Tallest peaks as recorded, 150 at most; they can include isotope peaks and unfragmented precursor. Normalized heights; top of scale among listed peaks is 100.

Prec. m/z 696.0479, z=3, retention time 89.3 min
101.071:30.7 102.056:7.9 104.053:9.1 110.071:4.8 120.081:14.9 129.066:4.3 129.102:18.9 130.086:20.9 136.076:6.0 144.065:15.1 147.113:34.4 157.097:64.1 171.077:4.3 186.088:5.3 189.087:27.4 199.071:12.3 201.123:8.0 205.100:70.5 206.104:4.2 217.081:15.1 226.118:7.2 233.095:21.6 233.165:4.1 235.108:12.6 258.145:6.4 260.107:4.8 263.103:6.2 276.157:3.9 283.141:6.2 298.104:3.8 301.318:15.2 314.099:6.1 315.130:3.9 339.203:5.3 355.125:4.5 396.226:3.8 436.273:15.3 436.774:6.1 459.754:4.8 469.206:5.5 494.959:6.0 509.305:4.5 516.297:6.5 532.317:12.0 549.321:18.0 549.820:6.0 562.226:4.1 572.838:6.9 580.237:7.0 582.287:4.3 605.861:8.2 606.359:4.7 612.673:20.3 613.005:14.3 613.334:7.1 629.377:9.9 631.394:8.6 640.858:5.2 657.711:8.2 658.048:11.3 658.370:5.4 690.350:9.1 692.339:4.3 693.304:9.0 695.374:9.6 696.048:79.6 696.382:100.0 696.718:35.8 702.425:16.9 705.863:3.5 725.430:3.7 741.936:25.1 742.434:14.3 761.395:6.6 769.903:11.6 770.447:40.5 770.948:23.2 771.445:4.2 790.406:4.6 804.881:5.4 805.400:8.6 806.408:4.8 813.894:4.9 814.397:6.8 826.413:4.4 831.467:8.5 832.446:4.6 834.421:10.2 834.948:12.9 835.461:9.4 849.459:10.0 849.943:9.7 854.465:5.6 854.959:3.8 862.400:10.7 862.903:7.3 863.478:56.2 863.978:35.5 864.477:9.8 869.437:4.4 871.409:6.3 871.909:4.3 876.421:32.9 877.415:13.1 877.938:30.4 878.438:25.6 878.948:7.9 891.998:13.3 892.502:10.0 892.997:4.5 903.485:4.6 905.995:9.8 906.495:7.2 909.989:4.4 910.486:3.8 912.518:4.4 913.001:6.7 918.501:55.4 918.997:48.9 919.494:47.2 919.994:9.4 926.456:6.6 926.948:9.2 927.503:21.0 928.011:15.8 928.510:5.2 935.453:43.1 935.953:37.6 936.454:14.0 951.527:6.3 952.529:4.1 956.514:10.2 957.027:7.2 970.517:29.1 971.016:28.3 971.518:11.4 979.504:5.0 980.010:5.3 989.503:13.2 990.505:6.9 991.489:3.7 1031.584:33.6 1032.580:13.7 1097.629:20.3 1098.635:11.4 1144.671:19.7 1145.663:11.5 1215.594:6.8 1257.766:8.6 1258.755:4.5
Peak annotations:
ion	m/z
y1	147.113
y2	276.157
y7^2	436.273
y9	1097.629
y9^2	549.321
y10^2	605.861
y16^2	912.518
y17^3	657.711
b2	263.103
b8	876.421
b9	989.503
b11	1215.594
b15^2	849.459
b16^2	905.995
b17^2	970.517
y1-H2O	129.102
y1-NH3	130.086
y2-H2O	258.145
a2	235.108
precursor^3	696.048
Imm-E	102.056
Imm-F	120.081
y7^2 iso1	436.774
y9^2 iso1	549.820
y10^2 iso1	606.359
y17^3 iso1	658.048
precursor^3 iso1	696.382
precursor^3 iso2	696.718
b16^2 iso1	906.495
b17^2 iso1	971.016
b17^2 iso2	971.518
b9 iso1	990.505
y9 iso1	1098.635
Peptide candidates:
1. DFASRGIEIPEVRLNLEK	high
Modified residues: none | Elemental formula: C92H152N26O29 | Calculated mass: 2085.1219 Da | Error: +0.0 ppm | Intensity explained: 29% | Backbone bonds with an ion: 8 of 17 | Protein match: Dihydrolipoyl dehydrogenase, mitochondrial (Dld, O08749) | Order not shown by the fragments: A3-E8, P10-E11, V12-N15

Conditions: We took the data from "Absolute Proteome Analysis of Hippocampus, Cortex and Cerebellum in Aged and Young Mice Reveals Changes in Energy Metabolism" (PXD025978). The specimen is from Mus musculus. Label-free total protein approach proteomics comparing young (1 month) and aged (22 month) mouse brains. Hippocampus, frontal cortex and cerebellum from five animals per age group were analysed to assess age-related changes in energy metabolism and neurotransmission proteins. The sample: strain: C57BL/10J; extract: SDS lysate, MED FASP LysC and trypsin digest. Cleavage enzyme: trypsin. Instrument used: Q Exactive HF. Fragmentation used: HCD.